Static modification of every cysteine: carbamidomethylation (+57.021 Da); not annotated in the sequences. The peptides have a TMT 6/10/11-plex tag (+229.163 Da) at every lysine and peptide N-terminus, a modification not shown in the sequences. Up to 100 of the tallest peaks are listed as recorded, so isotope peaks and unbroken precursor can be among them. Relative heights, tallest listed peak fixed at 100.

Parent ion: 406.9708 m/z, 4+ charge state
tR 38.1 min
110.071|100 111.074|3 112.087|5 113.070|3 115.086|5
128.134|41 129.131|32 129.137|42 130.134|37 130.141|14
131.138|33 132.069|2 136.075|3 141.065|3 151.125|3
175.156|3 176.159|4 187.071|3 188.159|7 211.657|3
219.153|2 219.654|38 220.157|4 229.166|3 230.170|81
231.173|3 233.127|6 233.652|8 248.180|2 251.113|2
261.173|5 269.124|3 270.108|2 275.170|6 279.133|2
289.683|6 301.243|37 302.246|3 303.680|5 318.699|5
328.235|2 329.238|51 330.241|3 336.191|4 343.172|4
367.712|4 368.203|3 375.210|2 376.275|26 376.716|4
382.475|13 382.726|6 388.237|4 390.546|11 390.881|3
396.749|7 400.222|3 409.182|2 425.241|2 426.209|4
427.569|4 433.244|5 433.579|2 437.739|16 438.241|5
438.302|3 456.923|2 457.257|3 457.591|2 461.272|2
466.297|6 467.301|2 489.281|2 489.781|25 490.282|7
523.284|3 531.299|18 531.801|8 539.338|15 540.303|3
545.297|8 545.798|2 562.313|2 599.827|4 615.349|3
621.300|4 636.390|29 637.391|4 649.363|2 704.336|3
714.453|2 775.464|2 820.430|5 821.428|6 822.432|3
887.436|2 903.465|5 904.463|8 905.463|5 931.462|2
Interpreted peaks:
y1: 376.275
y2: 539.338
y3: 636.390
y3^2: 318.699
y4^2: 396.749
y5^2: 461.272
y6^2: 489.781
b1: 329.238
b2: 466.297
b2^2: 233.652
b4: 704.336
y4-NH3: 775.464
y4-NH3^2: 388.237
y7-H3PO4^2: 531.299
y8-H3PO4^2: 599.827
b3-H3PO4^2: 275.170
b4-H3PO4^2: 303.680
b5-H3PO4^2: 368.203
a1: 301.243
a2: 438.302
p-H3PO4^4: 382.475
internal GE: 187.071
internal GER: 343.172
imm. H: 110.071
imm. R-NH3: 112.087
imm. Y: 136.075
intact tag: 230.170
reporter: 128.134
reporter: 129.131
reporter: 129.137
reporter: 130.134
reporter: 130.141
reporter: 131.138
imm. H M+1: 111.074
intact tag M+1: 231.173
a1 M+1: 302.246
b1 M+1: 330.241
p-H3PO4^4 M+1: 382.726
b2 M+1: 467.301
y6^2 M+1: 490.282
y7-H3PO4^2 M+1: 531.801
y3 M+1: 637.391
Peptide: VHT(+79.97)GERPYK
Probability correct: 0.99
Runners-up: n/a
Modified residues: phosphorylation on T3
Calculated mass: 1623.8540 Da
Cleavages seen: 8 of 8
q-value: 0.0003
Observed mass: 1623.854 Da

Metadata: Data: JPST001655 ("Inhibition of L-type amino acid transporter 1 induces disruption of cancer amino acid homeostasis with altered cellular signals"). This sample is of Homo sapiens origin. Sample details: material: biliary tract cancer cells; strain: KKU-100; time: 30 min; extract: Fe(III)-IMAC phosphopeptide enrichment. Protease used: trypsin. Note that the instrument was Q Exactive.